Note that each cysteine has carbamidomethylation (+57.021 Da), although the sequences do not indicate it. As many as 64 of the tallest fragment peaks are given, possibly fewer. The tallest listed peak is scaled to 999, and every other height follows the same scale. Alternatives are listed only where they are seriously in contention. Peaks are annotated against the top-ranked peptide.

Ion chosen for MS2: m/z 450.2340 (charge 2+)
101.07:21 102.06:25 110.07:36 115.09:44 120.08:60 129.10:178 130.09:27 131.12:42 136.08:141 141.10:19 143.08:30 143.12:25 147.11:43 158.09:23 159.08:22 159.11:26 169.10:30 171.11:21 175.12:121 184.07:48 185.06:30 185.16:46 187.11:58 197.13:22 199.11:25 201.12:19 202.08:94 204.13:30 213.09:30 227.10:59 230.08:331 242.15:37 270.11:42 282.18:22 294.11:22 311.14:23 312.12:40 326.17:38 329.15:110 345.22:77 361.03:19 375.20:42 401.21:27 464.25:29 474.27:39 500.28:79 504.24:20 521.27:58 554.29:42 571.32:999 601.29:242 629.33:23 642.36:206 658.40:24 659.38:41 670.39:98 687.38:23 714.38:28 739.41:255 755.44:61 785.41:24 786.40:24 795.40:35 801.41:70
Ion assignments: imm. E = 102.06, VA-CO internal = 143.12, y1-NH3 = 158.09, VA internal = 171.11, y1 = 175.12, VP internal = 197.13, PE-CO internal = 199.11, a2 = 202.08, PE internal = 227.10, b2 = 230.08, b3-H2O = 311.14, b3-NH3 = 312.12, VPE internal = 326.17, b3 = 329.15, y3 = 345.22, y4 = 474.27, y5-NH3 = 554.29, y5 = 571.32, y6 = 670.39, y7 = 785.41
Proposed peptide: NDVPEVAR
Match probability: 0.99
Calculated mass: 898.4508 Da | Error: +2.9 ppm | Bond coverage: 6 of 7 | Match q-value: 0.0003 | Protein: Alternative oxidase, mitochondrial (AOX, Q26710) | Location: 237-244 | Taxon: Trypanosoma brucei | Stretches of unproven order: V6-A7

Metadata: This sample is of Trypanosoma brucei origin. The sample: material: cells; time: bloodstream form. Digestion of the proteins employed trypsin. Tandem mass spectra were obtained on Q Exactive. Note that fragments of known charge are reported as if singly charged.